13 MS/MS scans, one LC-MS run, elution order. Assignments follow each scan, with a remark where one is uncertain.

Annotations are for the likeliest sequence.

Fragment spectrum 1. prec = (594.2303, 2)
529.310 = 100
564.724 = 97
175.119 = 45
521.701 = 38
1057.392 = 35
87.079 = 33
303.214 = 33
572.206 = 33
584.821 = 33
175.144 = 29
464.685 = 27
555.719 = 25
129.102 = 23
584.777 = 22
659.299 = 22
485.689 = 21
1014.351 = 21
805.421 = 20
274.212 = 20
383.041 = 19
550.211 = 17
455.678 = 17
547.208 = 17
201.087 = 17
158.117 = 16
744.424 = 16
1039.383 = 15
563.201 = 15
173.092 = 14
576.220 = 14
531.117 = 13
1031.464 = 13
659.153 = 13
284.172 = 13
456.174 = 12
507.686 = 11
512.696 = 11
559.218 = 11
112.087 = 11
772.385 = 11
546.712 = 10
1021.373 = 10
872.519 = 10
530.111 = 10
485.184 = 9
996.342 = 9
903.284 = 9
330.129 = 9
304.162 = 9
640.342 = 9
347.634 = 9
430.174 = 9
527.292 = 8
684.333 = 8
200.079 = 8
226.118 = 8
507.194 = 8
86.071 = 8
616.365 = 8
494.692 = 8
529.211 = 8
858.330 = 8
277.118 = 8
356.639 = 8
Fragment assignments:
m/z 112.087: imm R-NH3
m/z 173.092: a2
m/z 175.119: y1
m/z 201.087: b2
m/z 303.214: y2
m/z 383.041: b3
m/z 485.184: y7-H2O 2+
m/z 529.310: y4
m/z 530.111: b4
m/z 640.342: y5-H2O
m/z 659.153: b5
m/z 805.421: y6
Suggested sequence: AEEFEPEKR and an iron(III) ion in place of three protons (+52.911 Da), position not fixed by the fragments (90%)

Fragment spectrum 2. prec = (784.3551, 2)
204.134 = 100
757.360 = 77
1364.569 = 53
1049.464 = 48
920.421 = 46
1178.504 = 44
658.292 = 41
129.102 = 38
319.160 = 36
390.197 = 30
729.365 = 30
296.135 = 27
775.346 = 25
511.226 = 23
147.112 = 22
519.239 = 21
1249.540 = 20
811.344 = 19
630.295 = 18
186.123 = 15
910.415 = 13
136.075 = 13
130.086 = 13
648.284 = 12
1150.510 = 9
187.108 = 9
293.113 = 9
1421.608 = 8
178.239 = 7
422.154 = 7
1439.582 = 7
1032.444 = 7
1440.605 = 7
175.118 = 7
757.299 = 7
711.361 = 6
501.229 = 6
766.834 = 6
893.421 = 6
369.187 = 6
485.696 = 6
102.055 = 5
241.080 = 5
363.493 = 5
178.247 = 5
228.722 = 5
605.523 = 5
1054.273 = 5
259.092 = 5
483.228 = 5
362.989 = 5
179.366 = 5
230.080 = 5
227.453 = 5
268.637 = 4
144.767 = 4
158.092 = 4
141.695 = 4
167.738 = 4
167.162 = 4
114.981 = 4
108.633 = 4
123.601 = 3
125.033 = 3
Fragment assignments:
m/z 102.055: imm E
m/z 129.102: y1-H2O
m/z 130.086: y1-NH3
m/z 136.075: imm Y
m/z 147.112: y1
m/z 186.123: y2-H2O
m/z 187.108: y2-NH3
m/z 204.134: y2
m/z 241.080: EE-H2O internal
m/z 259.092: EE internal
m/z 293.113: YE internal
m/z 296.135: b2
m/z 319.160: y3
m/z 369.187: a3
m/z 390.197: y4
m/z 422.154: YEE internal
m/z 483.228: a4
m/z 501.229: y5-H2O
m/z 511.226: b4
m/z 519.239: y5
m/z 630.295: a5
m/z 648.284: y6
m/z 658.292: b5
m/z 729.365: a6
m/z 757.360: b6
m/z 775.346: p-H2O 2+
m/z 811.344: y7
m/z 910.415: y8
m/z 920.421: b7
m/z 1032.444: b8-NH3
m/z 1049.464: b8
m/z 1150.510: a9
m/z 1178.504: b9
m/z 1249.540: b10
m/z 1364.569: b11
Suggested sequence: TH[Carbamidomethyl]TNFVYEEADGK (65%) / [Carbamidomethyl]-THTNFVYEEADGK (5%) / something else (30%)

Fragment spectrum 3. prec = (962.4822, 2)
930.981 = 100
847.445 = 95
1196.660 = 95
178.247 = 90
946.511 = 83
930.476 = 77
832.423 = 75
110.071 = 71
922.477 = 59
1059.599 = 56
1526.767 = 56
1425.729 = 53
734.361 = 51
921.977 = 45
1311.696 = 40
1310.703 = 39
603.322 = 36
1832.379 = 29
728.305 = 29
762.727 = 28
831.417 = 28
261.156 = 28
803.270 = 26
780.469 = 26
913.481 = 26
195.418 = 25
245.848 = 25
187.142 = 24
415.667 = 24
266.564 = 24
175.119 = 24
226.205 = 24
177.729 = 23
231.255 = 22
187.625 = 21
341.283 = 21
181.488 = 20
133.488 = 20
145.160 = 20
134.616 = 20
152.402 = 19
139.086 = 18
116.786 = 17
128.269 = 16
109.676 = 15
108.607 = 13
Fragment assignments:
m/z 110.071: imm H
m/z 175.119: y1
m/z 603.322: y7
m/z 728.305: b6
m/z 734.361: y8
m/z 832.423: y16 2+
m/z 847.445: y9
m/z 930.476: p-CH4SO 2+
m/z 930.981: p-CH4SO 2+ 13C
m/z 946.511: y10
m/z 1059.599: y11
m/z 1196.660: y12
m/z 1310.703: y13
m/z 1311.696: y13 13C
m/z 1425.729: y14
m/z 1526.767: y15
Suggested sequence: M[Oxidation]IHTN[Deamidated]NHLVIMAGGVGSR (60%) / M[Oxidation]IHTNN[Deamidated]HLVIMAGGVGSR (35%)

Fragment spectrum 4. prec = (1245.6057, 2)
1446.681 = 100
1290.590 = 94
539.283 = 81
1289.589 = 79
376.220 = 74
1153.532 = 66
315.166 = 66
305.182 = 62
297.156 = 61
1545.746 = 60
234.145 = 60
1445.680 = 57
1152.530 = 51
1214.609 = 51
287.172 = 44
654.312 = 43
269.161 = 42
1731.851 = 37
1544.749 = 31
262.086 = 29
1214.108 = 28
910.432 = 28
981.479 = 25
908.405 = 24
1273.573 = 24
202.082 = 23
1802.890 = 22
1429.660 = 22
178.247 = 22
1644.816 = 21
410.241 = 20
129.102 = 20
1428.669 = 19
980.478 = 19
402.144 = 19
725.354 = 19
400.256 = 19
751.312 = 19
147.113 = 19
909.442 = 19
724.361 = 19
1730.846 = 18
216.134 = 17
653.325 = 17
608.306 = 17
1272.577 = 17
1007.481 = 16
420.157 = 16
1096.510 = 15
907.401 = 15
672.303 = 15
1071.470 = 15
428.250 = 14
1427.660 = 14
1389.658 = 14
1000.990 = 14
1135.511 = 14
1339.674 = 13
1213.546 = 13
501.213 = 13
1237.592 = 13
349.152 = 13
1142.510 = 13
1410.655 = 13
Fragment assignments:
m/z 129.102: y1-H2O
m/z 147.113: y1
m/z 202.082: b3
m/z 216.134: y2-H2O
m/z 234.145: y2
m/z 262.086: NM[Oxidation] internal
m/z 287.172: y3-H2O
m/z 297.156: b4-H2O
m/z 305.182: y3
m/z 315.166: b4
m/z 349.152: ANY internal
m/z 376.220: y4
m/z 400.256: a5
m/z 410.241: b5-H2O
m/z 420.157: NM[Oxidation]AS internal
m/z 428.250: b5
m/z 539.283: y5
m/z 653.325: y6
m/z 672.303: b7-NH3
m/z 724.361: y7
m/z 909.442: y9
m/z 980.478: y10
m/z 1135.511: y12-NH3
m/z 1152.530: y12
m/z 1153.532: y12 13C
m/z 1289.589: y13
m/z 1290.590: y13 13C
m/z 1427.660: y15-H2O
m/z 1428.669: y15-H2O 13C
m/z 1429.660: y15-H2O 13C2
m/z 1445.680: y15
m/z 1446.681: y15 13C
m/z 1544.749: y16
m/z 1730.846: y18
m/z 1731.851: y18 13C
Suggested sequence: GGSIINM[Oxidation]ASVVGVHGN[Deamidated]AGQANYAASK (65%) / GGSIINM[Oxidation]ASVVGVHGNAGQAN[Deamidated]YAASK (20%) / GGSIINM[Oxidation]ASVVGVHGNAGQ[Deamidated]ANYAASK (5%)

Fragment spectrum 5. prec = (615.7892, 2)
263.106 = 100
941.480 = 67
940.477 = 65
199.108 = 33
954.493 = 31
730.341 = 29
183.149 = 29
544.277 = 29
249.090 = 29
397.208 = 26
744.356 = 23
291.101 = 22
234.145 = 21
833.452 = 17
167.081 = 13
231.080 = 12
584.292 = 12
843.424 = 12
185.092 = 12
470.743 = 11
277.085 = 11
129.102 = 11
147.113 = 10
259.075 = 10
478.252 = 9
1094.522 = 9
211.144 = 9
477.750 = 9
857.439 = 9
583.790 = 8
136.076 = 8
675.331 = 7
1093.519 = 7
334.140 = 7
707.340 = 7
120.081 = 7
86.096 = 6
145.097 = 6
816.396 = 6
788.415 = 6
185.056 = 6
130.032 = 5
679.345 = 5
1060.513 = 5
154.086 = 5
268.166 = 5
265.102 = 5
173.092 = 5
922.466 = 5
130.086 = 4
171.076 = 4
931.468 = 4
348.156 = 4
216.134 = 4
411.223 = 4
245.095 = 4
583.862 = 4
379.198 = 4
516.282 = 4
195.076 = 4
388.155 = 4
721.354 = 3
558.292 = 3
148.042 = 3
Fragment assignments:
m/z 86.096: imm L/I
m/z 120.081: imm F
m/z 129.102: y1-H2O
m/z 130.086: y1-NH3
m/z 136.076: imm Y
m/z 147.113: y1
m/z 183.149: PI-CO internal
m/z 211.144: PI internal
m/z 216.134: y2-H2O
m/z 234.145: y2
m/z 263.106: a2
m/z 268.166: PIG internal
m/z 291.101: b2
m/z 334.140: GEF internal
m/z 379.198: y3-H2O
m/z 388.155: b3
m/z 397.208: y3
m/z 411.223: E[Methyl]PIG internal
m/z 470.743: y8 2+
m/z 544.277: y4
m/z 583.790: p-CH4SO 2+
m/z 707.340: PIGEFY internal
m/z 730.341: y6
m/z 843.424: y7
m/z 922.466: y8-H2O
m/z 940.477: y8
m/z 941.480: y8 13C
Suggested sequence: M[Oxidation]E[Methyl]PIGEFYSK (90%)
Theoretical neutral mass: 1229.5638 Da; Precursor error: +0.0 ppm; Bond coverage: 7 of 9

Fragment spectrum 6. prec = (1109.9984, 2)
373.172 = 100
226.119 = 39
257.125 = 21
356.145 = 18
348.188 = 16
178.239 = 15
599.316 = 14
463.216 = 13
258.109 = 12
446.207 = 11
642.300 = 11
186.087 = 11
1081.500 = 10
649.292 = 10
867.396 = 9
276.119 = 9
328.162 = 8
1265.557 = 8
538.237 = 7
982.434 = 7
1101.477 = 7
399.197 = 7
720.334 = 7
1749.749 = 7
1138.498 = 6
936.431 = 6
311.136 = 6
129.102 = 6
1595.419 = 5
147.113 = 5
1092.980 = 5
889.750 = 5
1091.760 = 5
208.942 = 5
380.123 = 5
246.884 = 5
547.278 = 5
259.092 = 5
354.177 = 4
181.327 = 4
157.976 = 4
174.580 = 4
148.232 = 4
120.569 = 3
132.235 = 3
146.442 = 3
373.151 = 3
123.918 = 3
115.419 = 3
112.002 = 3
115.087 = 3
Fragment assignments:
m/z 129.102: y1-H2O
m/z 147.113: y1
m/z 186.087: b2
m/z 257.125: b3
m/z 311.136: b4-NH3
m/z 328.162: b4
m/z 348.188: y3
m/z 373.151: AWD internal
m/z 399.197: b5
m/z 463.216: y4
m/z 642.300: y10 2+
m/z 649.292: y5
m/z 720.334: y6
m/z 867.396: y7
m/z 936.431: b11
m/z 982.434: y8
m/z 1081.500: y9
m/z 1101.477: p-NH3 2+
m/z 1138.498: b12
m/z 1265.557: y10-H2O
m/z 1749.749: y15
Suggested sequence: ANAAAAGGTNHW[Oxidation]VDFAWDNSK (75%) / something else (25%)

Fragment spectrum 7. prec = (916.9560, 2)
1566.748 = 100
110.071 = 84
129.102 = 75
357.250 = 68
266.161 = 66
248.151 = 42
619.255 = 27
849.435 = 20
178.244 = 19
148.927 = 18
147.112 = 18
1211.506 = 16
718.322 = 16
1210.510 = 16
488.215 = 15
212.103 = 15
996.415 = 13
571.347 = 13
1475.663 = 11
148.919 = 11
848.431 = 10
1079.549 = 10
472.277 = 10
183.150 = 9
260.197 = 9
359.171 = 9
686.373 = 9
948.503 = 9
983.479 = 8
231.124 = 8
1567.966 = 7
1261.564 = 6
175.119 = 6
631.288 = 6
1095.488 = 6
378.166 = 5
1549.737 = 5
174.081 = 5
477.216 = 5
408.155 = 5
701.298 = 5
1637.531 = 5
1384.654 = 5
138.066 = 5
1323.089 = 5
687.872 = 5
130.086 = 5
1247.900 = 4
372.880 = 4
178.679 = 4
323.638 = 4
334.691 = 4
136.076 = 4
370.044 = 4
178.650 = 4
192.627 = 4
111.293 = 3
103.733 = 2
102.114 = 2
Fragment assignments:
m/z 110.071: imm H
m/z 129.102: y1-H2O
m/z 130.086: y1-NH3
m/z 136.076: imm Y
m/z 147.112: y1
m/z 212.103: PN internal
m/z 248.151: b2-H2O
m/z 260.197: y2
m/z 266.161: b2
m/z 357.250: y3
m/z 359.171: PNF internal
m/z 378.166: VYD internal
m/z 472.277: y4
m/z 488.215: PNFE internal
m/z 571.347: y5
m/z 619.255: PNFEM internal
m/z 631.288: b10 2+
m/z 686.373: y6
m/z 718.322: PNFEMV internal
m/z 849.435: y7
m/z 948.503: y8
m/z 983.479: b8
m/z 1079.549: y9
m/z 1261.564: b10
m/z 1475.663: b12
m/z 1549.737: y13-NH3
m/z 1566.748: y13
Suggested sequence: HKPNFEMVYDVDPLK via the M+1 peak (99%)
Theoretical neutral mass: 1830.8975 Da; Bond coverage: 10 of 14

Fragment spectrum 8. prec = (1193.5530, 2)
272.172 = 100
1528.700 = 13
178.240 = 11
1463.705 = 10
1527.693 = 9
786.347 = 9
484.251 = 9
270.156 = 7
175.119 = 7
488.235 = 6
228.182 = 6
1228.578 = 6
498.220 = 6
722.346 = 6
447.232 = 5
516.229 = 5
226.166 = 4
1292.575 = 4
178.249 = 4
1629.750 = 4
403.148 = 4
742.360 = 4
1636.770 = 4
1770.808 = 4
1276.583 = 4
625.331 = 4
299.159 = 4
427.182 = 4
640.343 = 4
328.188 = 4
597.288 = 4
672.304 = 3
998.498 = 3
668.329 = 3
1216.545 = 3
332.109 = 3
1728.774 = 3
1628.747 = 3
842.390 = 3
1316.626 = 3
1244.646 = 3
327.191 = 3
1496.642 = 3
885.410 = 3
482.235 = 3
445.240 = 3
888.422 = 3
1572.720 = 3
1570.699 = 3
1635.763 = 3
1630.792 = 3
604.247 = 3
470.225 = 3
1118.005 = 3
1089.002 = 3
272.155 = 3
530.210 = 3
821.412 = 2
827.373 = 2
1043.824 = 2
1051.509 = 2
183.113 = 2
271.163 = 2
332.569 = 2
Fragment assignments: none
Suggested sequence: none found

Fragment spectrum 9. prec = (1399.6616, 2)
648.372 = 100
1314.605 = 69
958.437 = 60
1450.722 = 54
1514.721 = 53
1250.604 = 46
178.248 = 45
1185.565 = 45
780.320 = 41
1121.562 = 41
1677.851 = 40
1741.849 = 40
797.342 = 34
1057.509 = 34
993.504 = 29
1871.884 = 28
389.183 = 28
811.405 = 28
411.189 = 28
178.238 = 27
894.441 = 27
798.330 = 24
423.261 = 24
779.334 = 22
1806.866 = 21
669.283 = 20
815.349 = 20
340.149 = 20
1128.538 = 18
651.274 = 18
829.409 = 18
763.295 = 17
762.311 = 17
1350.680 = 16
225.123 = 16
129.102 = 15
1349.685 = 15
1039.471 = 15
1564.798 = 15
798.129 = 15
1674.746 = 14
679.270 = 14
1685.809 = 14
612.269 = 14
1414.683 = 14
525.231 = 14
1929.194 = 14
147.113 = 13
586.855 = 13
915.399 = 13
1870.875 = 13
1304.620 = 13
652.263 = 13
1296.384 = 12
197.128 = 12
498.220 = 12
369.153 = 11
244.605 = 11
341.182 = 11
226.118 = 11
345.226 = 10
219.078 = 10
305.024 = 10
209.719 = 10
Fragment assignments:
m/z 129.102: y1-H2O
m/z 147.113: y1
m/z 225.123: b2-H2O
m/z 226.118: PQ internal
m/z 340.149: b3-H2O
m/z 389.183: PQY internal
m/z 411.189: b4-H2O
m/z 423.261: y3
m/z 525.231: b5-H2O
m/z 648.372: y5
m/z 797.342: b8-H2O
m/z 798.330: b8-NH3
m/z 811.405: y6
m/z 815.349: b8
m/z 894.441: y7-CH4SO
m/z 958.437: y7
m/z 993.504: y8-CH4SO
m/z 1039.471: b10-H2O
m/z 1057.509: y8
m/z 1121.562: y10-CH4SO
m/z 1128.538: y9
m/z 1185.565: y10
m/z 1250.604: y11-CH4SO
m/z 1314.605: y11
m/z 1349.685: y12-CH4SO
m/z 1350.680: y12-CH4SO 13C
m/z 1450.722: y13-CH4SO
m/z 1514.721: y13
m/z 1677.851: y16-CH4SO
m/z 1870.875: y17
m/z 1871.884: y17 13C
Suggested sequence: ELDANGNTLEGGITVEGAVM[Oxidation]M[Dioxidation]PQYIK (40%) / something else (60%)

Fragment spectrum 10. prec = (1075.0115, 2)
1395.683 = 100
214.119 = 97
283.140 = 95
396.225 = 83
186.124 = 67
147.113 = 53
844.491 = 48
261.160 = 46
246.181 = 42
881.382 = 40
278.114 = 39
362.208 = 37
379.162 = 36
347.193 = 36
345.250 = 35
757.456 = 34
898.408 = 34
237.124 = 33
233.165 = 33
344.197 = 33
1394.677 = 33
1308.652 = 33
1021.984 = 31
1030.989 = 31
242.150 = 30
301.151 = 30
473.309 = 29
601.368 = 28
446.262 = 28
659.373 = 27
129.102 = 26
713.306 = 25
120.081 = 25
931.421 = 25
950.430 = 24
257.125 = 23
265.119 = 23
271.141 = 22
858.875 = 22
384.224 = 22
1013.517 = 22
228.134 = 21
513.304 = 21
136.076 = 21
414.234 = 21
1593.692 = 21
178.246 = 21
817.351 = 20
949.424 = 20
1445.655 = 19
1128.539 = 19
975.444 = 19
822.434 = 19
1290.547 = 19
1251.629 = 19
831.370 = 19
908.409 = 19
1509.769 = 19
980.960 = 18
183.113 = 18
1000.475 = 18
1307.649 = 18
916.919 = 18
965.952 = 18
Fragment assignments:
m/z 120.081: imm F
m/z 129.102: y1-H2O
m/z 136.076: imm Y
m/z 147.113: y1
m/z 242.150: b3
m/z 1000.475: y7
m/z 1128.539: y9
m/z 1445.655: y12
Suggested sequence: LAGMTGTASTEAGEFWDIYK via the M+1 peak (45%) / something else (55%)

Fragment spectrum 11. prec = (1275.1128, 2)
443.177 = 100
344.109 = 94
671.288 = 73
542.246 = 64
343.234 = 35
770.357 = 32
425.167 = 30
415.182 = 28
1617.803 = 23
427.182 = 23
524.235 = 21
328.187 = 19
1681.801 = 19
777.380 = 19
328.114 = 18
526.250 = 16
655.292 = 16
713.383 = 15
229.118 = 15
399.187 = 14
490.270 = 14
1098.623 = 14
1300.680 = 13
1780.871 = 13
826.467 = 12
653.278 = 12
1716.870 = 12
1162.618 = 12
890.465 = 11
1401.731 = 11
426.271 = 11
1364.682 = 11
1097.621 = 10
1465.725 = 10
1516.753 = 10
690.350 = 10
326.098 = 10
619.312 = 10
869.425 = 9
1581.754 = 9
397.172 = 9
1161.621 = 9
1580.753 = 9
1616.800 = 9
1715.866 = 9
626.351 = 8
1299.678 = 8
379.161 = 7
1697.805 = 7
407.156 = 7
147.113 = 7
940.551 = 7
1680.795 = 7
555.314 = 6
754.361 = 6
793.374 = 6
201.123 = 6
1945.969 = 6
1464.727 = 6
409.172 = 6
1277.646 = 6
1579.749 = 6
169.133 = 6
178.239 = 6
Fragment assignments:
m/z 147.113: y1
m/z 201.123: VT internal
m/z 229.118: VE internal
m/z 326.098: b3-H2O
m/z 328.187: VVE internal
m/z 343.234: y3
m/z 344.109: b3
m/z 415.182: a4
m/z 425.167: b4-H2O
m/z 426.271: y4-CH4SO
m/z 443.177: b4
m/z 490.270: y4
m/z 524.235: b5-H2O
m/z 542.246: b5
m/z 555.314: y5-CH4SO
m/z 619.312: y5
m/z 626.351: y6-CH4SO
m/z 653.278: b6-H2O
m/z 671.288: b6
m/z 690.350: y6
m/z 713.383: y7-CH4SO
m/z 770.357: b7
m/z 777.380: y7
m/z 826.467: y8-CH4SO
m/z 869.425: b8
m/z 890.465: y8
m/z 1097.621: y11-CH4SO
m/z 1098.623: y11-CH4SO 13C
m/z 1161.621: y11
m/z 1162.618: y11 13C
m/z 1299.678: y13-CH4SO
m/z 1464.727: y14
m/z 1465.725: y14 13C
m/z 1579.749: y15
m/z 1580.753: y15 13C
m/z 1581.754: y15 13C2
m/z 1616.800: y16-CH4SO
m/z 1680.795: y16
m/z 1715.866: y17-CH4SO
m/z 1716.870: y17-CH4SO 13C
Suggested sequence: [Acetyl]-EGDVVEVVTDTSDGTILSAEM[Oxidation]PVK (90%)
Theoretical neutral mass: 2548.2102 Da; Precursor error: +0.3 ppm; Bond coverage: 16 of 23

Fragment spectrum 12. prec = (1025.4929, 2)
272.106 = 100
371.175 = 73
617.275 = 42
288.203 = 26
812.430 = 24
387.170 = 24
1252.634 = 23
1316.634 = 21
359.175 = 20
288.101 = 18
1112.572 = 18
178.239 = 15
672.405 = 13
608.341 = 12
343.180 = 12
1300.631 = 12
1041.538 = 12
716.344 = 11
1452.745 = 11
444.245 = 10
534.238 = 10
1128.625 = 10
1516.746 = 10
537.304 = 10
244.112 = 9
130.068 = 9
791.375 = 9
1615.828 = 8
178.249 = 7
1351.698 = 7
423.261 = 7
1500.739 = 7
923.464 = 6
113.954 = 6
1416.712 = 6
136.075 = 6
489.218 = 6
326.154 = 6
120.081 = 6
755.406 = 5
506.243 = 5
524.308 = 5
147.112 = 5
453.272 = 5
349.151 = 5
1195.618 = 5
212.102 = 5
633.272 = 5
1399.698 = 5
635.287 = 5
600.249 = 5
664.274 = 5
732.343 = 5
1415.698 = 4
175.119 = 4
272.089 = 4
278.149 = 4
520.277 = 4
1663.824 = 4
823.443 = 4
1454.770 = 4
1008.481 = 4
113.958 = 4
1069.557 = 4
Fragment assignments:
m/z 120.081: imm F
m/z 130.068: a1
m/z 136.075: imm Y
m/z 147.112: y1
m/z 244.112: a2
m/z 272.106: b2
m/z 343.180: a3
m/z 349.151: ANY internal
m/z 371.175: b3
m/z 423.261: y3
m/z 506.243: a4
m/z 520.277: y4-NH3
m/z 534.238: b4
m/z 537.304: y4
m/z 608.341: y5
m/z 617.275: b5-H2O
m/z 635.287: b5
m/z 716.344: b6-H2O
m/z 755.406: y6
m/z 791.375: b7
m/z 812.430: y7
m/z 923.464: y8-NH3
m/z 1041.538: y9
m/z 1112.572: y10
m/z 1195.618: y11-CH4SO
m/z 1252.634: y12-CH4SO
m/z 1316.634: y12
m/z 1351.698: y13-CH4SO
m/z 1415.698: y13
m/z 1416.712: y13 13C
m/z 1452.745: y14-CH4SO
m/z 1516.746: y14
Suggested sequence: [Delta:H(2)C(2)]-MNVYTVGM[Oxidation]ATQGFANYLK (90%)
Theoretical neutral mass: 2048.9700 Da; Precursor error: +0.6 ppm; Bond coverage: 14 of 17

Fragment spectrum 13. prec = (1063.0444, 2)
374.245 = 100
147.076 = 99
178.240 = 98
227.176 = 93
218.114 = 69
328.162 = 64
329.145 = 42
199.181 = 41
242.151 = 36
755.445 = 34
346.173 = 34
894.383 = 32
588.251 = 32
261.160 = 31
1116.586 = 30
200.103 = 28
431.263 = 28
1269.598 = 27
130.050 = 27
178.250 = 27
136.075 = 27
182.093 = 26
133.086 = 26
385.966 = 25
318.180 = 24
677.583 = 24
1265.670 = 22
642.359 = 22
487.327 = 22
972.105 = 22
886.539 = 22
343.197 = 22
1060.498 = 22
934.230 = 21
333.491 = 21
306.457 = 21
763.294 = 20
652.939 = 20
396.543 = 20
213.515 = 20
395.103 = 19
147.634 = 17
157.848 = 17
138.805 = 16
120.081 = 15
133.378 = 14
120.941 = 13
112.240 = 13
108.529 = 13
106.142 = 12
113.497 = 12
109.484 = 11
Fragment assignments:
m/z 120.081: imm F
m/z 130.050: y1-NH3
m/z 136.075: imm Y
m/z 147.076: y1
m/z 199.181: a2
m/z 200.103: y2-H2O
m/z 218.114: y2
m/z 227.176: b2
m/z 242.151: QI internal
m/z 261.160: IF internal
m/z 318.180: FLG internal
m/z 328.162: y3-H2O
m/z 329.145: y3-NH3
m/z 343.197: TQI internal
m/z 346.173: y3
m/z 374.245: b3
m/z 431.263: IFLG internal
m/z 487.327: b4
m/z 755.445: b7-H2O
m/z 886.539: b8
m/z 1116.586: b10
Suggested sequence: IIFLGTQIDDYTANTLQAQ (90%)
Theoretical neutral mass: 2124.0739 Da; Precursor error: +0.2 ppm; Bond coverage: 8 of 18

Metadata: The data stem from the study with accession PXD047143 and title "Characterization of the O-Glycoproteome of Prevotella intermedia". Taxonomy: Prevotella intermedia ATCC 25611 = DSM 20706. Sample details: strain: ATCC 25611. Proteins were proteolysed with trypsin. The spectra come from Orbitrap Fusion Lumos, and fragmentation was by HCD.